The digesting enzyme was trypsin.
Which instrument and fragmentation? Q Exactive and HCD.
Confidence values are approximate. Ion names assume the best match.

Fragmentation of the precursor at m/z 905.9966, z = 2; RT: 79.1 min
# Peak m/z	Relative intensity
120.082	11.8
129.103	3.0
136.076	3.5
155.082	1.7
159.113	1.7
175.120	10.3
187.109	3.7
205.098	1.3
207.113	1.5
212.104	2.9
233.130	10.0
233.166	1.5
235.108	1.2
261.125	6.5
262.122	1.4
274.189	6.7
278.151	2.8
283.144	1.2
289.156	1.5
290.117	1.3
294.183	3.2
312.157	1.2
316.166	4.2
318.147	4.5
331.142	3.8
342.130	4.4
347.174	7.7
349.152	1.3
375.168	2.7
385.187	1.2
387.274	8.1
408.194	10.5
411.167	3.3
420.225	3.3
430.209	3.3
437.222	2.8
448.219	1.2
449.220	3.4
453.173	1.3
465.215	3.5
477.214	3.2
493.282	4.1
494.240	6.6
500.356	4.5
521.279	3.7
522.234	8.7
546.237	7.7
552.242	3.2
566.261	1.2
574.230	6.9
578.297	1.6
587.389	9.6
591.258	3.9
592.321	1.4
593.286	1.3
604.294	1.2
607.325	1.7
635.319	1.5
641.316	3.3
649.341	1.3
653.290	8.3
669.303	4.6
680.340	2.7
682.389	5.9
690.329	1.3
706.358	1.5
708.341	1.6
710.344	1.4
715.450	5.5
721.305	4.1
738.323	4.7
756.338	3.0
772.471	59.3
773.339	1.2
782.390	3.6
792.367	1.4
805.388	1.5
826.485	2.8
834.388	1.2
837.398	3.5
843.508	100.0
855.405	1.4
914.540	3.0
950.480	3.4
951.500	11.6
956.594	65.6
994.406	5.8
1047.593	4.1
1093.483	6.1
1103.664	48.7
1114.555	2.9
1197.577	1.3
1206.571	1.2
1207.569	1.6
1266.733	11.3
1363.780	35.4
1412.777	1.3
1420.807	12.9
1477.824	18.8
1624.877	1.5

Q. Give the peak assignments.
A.
- 175.120: y1 +R
- 274.189: y2 +V
- 387.274: y3 +L
- 500.356: y4 +L
- 587.389: y5 +S
- 715.450: y6 +Q
- 772.471: y7 +G
- 843.508: y8 +A
- 956.594: y9 +I
- 1103.664: y10 +F
- 1266.733: y11 +Y
- 1363.780: y12 +P
- 682.389: y12²⁺
- 1420.807: y13 +G
- 1477.824: y14 +G
- 187.109: b2 +VS
- 448.219: b5 +FGG
- 708.341: b7 +PY
- 855.405: b8 +F
- 826.485: y8-NH3
- 316.166: b3-H2O
- 430.209: b5-H2O
- 690.329: b7-H2O
- 837.398: b8-H2O
- 950.480: b9-H2O
- 159.113: a2
- 420.225: a5
- 680.340: a7
- 155.082: internal-GP
- 205.098: internal-FG
- 207.113: internal-SF-CO
- 212.104: internal-GGP
- 233.130: internal-PY-CO
- 235.108: internal-SF
- 261.125: internal-PY
- 262.122: internal-FGG
- 318.147: internal-GPY
- 349.152: internal-SFGG
- 375.168: internal-GGPY
- 408.194: internal-PYF
- 465.215: internal-GPYF
- 521.279: internal-PYFI
- 649.341: internal-PYFIAG
- 120.082: F immonium
- 136.076: Y immonium

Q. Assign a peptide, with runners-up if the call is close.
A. VSFGGPYFIAGQSLLVR (confidence 0.99)